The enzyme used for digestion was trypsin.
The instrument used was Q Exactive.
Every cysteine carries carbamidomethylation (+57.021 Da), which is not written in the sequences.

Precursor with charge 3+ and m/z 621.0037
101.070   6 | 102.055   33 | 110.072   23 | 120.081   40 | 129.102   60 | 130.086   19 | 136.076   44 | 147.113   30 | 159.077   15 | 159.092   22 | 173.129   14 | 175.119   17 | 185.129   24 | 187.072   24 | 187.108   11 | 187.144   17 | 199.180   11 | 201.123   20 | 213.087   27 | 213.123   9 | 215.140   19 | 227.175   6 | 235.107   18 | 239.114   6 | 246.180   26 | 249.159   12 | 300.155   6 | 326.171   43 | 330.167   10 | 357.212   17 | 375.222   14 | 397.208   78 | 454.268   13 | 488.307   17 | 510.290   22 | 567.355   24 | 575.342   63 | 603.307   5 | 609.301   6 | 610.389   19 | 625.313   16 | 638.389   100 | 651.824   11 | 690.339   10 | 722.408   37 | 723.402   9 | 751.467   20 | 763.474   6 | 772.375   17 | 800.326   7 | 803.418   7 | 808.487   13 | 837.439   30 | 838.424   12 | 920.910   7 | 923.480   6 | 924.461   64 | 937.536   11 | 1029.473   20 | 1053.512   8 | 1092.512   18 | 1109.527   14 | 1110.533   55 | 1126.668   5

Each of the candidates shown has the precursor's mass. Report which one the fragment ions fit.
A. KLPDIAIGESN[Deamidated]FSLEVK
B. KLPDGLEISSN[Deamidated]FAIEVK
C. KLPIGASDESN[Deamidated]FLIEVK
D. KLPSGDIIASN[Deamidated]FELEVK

Best fit: A
Counting the matched b and y ions gives 16 for A, 6 for B, 4 for C and 4 for D.

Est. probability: 0.99
Fragment ions: 102.055 immonium E, 120.081 immonium F, 129.102 y_1-H2O+, 130.086 y_1-NH3+, 147.113 y_1+, 159.077 GE-CO internal, 173.129 SL-CO internal, 185.129 IA internal, 187.072 GE internal, 201.123 SL internal, 213.087 PD internal, 235.107 FS internal, 246.180 y_2+, 300.155 DIA internal, 326.171 LPD internal, 330.167 SLE internal, 357.212 y_3-H2O+, 375.222 y_3+, 397.208 PDIA internal, 454.268 b_4+, 488.307 y_4+, 510.290 PDIAI internal, 567.355 b_5+, 575.342 y_5+, 603.307 y_11-H2O++, 610.389 a_6+, 638.389 b_6+, 722.408 y_6+, 751.467 b_7+, 808.487 b_8+, 837.439 y_7+, 924.461 y_8+, 937.536 b_9+, 1053.512 y_9+, 1092.512 y_10-H2O+, 1110.533 y_10+